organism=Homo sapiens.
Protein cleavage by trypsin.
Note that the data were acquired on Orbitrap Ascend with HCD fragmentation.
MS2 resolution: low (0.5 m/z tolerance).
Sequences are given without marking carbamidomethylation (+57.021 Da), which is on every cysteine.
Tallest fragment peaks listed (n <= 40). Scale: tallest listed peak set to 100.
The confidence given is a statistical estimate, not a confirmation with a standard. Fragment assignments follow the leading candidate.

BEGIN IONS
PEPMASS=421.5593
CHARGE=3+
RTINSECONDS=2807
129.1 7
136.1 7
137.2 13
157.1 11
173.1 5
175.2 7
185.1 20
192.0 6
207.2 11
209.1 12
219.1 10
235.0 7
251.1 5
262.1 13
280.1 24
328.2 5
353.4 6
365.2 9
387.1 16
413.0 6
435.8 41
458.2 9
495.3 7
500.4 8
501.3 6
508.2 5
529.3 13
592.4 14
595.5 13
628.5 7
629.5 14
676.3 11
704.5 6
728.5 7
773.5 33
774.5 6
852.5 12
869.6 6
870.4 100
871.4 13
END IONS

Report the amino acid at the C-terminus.
Arginine, i.e. R.

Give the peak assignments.
458.2: y3 +SWR[Label:13C(6)15N(4)] | 529.3: y4 +A | 676.3: y5 +F | 773.5: y6 +P | 387.1: y6²⁺ | 870.4: y7 +P | 435.8: y7²⁺ | 495.3: y8-H2O²⁺ | 157.1: a2 | 365.2: a4 | 185.1: y1 or b2 | 774.5: y6 iso1 | 871.4: y7 iso1

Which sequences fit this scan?
LAAHPPFASWR[Label:13C(6)15N(4)]
Probability correct: 0.99